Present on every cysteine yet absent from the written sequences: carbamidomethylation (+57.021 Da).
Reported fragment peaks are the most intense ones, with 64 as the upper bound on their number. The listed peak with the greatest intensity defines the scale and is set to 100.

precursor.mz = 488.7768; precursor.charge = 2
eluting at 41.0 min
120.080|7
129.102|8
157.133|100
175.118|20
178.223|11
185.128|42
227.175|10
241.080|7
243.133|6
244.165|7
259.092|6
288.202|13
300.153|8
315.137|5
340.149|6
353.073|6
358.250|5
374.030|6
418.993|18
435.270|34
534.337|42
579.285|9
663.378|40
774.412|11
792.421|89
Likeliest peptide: ALEEVFIR
Est. probability: 0.99
Mods: none
Molecular formula: C45H73N11O13
Backbone bonds with an ion: 6 of 7
Explained peaks: 157.133 -> a2 | 792.421 -> y6 | 534.337 -> y4 | 185.128 -> b2 | 663.378 -> y5 | 435.270 -> y3 | 175.118 -> y1 | 288.202 -> y2 | 774.412 -> y6-H2O | 241.080 -> internal EE-H2O | 120.080 -> F immonium | 243.133 -> internal LE | 259.092 -> internal EE

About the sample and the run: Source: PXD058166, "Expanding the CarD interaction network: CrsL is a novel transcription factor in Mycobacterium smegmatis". Origin (species): Mycolicibacterium smegmatis. The sample: material: cells; genotype: CarD-FLAG; treatment: anhydrotetracycline induction; dose: 1 ng/mL anhydrotetracycline; time: exponential phase (6 h); medium: Middlebrook 7H9 with 0.2% glycerol and 0.05% Tween 80; extract: anti-FLAG immunoprecipitation eluate. Protease for the digest: trypsin. Precursors were fragmented using HCD; instrument: Orbitrap Fusion Lumos.